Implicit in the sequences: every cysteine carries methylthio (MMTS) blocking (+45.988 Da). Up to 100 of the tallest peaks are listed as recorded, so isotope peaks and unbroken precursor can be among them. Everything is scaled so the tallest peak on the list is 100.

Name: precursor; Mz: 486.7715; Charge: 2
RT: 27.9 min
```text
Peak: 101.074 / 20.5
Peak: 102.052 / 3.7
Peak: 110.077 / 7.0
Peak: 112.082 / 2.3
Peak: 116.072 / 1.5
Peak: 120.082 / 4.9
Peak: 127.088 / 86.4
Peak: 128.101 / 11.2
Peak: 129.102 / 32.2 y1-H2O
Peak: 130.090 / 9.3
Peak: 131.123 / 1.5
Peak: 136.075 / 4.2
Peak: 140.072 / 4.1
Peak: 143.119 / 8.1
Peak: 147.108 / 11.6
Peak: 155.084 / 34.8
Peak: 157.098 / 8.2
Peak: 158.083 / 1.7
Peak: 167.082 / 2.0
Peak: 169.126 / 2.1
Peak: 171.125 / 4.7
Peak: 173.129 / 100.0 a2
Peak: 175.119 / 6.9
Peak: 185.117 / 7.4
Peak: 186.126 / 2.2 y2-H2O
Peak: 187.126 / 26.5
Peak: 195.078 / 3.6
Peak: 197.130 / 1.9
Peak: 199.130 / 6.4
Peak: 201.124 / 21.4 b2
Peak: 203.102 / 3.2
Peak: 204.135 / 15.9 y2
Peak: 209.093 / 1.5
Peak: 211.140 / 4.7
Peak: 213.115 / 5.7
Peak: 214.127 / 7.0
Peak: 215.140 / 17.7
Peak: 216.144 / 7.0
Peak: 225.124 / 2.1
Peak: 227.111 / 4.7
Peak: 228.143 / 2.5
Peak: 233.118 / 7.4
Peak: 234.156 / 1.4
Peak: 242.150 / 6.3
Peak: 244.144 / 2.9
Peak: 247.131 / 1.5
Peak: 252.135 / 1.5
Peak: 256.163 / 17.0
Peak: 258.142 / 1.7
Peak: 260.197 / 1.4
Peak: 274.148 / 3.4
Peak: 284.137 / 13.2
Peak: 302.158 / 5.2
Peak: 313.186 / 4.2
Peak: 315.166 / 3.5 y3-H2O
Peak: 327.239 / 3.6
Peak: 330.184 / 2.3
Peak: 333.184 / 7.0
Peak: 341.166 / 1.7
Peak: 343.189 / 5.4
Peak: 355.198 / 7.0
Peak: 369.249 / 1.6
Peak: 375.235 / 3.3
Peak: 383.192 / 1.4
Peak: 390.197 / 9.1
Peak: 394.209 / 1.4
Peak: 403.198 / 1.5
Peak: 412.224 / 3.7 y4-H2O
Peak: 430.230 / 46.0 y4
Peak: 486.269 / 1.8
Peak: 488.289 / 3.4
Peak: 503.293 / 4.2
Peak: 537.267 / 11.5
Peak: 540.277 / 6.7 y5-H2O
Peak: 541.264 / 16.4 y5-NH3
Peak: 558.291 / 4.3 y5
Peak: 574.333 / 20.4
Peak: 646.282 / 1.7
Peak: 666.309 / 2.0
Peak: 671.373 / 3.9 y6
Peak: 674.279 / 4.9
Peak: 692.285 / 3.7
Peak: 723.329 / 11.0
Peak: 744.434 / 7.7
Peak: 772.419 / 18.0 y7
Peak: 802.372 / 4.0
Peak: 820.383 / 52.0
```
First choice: TVTIQPEGK - 0.99
Modified residues: none
Backbone bonds with an ion: 5 of 8
Measured neutral mass: 971.528 Da

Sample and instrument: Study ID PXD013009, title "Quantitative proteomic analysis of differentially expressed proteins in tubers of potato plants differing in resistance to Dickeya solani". The analysed material came from Solanum tuberosum. Digestion protease: trypsin. Note that the instrument was Q Exactive.